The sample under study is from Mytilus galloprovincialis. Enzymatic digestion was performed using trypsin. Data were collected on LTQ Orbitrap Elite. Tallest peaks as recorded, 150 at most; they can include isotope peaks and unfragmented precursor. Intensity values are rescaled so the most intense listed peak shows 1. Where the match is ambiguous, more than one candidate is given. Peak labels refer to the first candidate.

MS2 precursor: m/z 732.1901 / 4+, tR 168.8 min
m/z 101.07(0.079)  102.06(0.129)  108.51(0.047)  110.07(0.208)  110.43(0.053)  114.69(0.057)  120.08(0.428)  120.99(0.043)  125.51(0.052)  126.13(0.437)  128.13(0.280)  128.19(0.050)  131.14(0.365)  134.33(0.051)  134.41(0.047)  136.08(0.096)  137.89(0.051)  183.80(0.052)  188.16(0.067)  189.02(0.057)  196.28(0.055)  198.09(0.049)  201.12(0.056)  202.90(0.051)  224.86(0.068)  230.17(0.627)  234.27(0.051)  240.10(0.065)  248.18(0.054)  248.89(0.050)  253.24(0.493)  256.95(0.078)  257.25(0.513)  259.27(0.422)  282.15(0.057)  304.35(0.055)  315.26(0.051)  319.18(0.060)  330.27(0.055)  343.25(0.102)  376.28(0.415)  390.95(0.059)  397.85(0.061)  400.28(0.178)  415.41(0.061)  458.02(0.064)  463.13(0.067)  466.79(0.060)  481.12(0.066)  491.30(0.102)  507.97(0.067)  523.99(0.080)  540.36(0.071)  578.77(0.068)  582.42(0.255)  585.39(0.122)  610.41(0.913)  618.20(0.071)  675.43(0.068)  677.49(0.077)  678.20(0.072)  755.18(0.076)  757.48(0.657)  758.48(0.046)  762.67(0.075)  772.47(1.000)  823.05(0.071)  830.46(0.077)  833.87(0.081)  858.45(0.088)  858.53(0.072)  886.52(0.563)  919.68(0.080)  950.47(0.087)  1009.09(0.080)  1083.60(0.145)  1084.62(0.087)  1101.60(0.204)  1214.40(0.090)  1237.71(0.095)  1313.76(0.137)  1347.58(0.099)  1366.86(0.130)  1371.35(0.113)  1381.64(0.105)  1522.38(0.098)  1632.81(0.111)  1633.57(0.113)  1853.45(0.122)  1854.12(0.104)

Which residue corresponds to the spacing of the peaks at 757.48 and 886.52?
The distance between the peaks is 129.04, which fits the residue mass of glutamate (E), 129.04.

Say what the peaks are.
y1+ = 376.28, y2+ = 491.30, y4+ = 675.43, y5+ = 772.47, b1+ = 343.25, b2+ = 400.28, b4+ = 610.41, b5+ = 757.48, b6+ = 886.52, b8+ = 1101.60, b10+ = 1313.76, b8-H2O+ = 1083.60, a1+ = 315.26, a4+ = 582.42, a6+ = 858.53, int SL = 201.12, int QVK(tmt) = 585.39, Imm-Q = 101.07, Imm-E = 102.06, Imm-F = 120.08, tag ion = 230.17, tag reporter = 126.13, tag reporter = 128.13, tag reporter = 131.14, b5+ iso1 = 758.48

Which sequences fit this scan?
(tmt)-LGPIFEQSLVQQQVK(tmt)PALDK(tmt)
Conf.: near certain